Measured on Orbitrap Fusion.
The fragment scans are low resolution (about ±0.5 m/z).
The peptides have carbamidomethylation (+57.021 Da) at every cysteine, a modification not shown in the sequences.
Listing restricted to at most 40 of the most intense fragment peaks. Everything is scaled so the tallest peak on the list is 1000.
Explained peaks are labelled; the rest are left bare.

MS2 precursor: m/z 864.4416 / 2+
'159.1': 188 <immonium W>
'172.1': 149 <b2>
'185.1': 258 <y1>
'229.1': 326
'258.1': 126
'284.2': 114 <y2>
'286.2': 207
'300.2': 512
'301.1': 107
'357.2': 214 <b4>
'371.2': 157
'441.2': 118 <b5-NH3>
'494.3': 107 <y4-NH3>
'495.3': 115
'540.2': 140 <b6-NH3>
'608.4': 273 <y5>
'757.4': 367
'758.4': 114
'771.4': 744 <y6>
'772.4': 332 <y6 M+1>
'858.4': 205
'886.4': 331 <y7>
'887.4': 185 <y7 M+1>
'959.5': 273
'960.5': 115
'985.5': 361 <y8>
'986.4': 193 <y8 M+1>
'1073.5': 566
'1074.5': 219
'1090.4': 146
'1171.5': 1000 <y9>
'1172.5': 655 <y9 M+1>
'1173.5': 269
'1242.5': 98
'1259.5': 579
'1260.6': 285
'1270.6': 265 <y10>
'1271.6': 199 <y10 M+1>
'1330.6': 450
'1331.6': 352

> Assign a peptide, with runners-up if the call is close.
GNANTVWVDYPNIVR[Label:13C(6)15N(4)] (confidence 0.99)

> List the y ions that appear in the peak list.
y1, y2, y5, y6, y7, y8, y9 and y10.